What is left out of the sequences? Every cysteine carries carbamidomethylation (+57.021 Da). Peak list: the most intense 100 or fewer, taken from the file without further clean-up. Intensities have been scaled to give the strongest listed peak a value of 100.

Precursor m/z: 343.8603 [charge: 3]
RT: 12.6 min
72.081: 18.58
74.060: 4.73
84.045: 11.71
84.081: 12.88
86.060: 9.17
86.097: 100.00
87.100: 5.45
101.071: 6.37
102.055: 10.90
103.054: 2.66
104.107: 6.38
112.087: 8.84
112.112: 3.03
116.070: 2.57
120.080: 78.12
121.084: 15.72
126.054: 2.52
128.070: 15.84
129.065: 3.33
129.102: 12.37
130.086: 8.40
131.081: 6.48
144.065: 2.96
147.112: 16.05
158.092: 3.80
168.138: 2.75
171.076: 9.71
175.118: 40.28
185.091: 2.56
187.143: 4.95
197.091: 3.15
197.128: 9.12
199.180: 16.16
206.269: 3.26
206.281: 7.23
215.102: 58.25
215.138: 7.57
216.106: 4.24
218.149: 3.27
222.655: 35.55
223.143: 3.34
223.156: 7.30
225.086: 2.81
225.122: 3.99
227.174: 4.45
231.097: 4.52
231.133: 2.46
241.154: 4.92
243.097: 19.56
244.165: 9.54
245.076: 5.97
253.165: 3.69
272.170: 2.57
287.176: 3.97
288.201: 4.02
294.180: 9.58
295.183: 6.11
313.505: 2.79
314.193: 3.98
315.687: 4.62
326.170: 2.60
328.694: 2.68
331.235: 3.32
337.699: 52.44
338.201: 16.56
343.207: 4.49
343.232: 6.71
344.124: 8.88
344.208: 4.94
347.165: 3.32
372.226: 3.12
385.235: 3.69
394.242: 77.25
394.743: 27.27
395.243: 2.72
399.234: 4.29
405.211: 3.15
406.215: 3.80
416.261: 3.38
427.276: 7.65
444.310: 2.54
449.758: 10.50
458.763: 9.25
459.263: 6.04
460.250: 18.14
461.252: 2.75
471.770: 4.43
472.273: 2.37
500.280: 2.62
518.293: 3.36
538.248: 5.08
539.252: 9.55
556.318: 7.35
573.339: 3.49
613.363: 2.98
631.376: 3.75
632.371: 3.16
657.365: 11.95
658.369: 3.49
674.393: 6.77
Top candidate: (+26.02)-SEITELRR (0.85) / anything else (0.15)
Calculated mass: 1028.5615 Da; Precursor error: -2.3 ppm; Cleavages seen: 6 of 7; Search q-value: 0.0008
Fragment annotation:
| m/z | ion |
|---|---|
| 74.060 | T immonium |
| 84.045 | E-18 immonium |
| 86.060 | a(1) |
| 86.097 | L/I immonium |
| 87.100 | L/I immonium M+1 |
| 102.055 | E immonium |
| 112.087 | R-17 immonium |
| 158.092 | y(1)-17 |
| 175.118 | y(1) |
| 187.143 | int IT-28 |
| 197.128 | int IT-18 |
| 215.102 | a(2) |
| 215.138 | int IT |
| 216.106 | a(2) M+1 |
| 222.655 | y(3)^2 |
| 223.156 | y(3)^2 M+1 |
| 225.086 | b(2)-18 |
| 231.097 | int TE |
| 243.097 | b(2) |
| 287.176 | y(4)^2 |
| 314.193 | y(2)-17 |
| 328.694 | y(5)-18^2 |
| 337.699 | y(5)^2 |
| 338.201 | y(5)^2 M+1 |
| 385.235 | y(6)-18^2 |
| 394.242 | y(6)^2 |
| 394.743 | y(6)^2 M+1 |
| 395.243 | y(6)^2 M+2 |
| 399.234 | int ELR |
| 427.276 | y(3)-17 |
| 449.758 | y(7)-18^2 |
| 458.763 | y(7)^2 |
| 459.263 | y(7)^2 M+1 |
| 500.280 | int TELR |
| 556.318 | y(4)-17 |
| 573.339 | y(4) |
| 657.365 | y(5)-17 |
| 658.369 | y(5)-17 M+1 |
| 674.393 | y(5) |

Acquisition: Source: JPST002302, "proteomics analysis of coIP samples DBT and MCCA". The sample was prepared from Mus musculus. Recorded for this sample: genotype: wild type; treatment: anti-MCCA antibody pull-down. Digestion: trypsin. For these measurements the instrument was Q Exactive and fragmentation was done by HCD.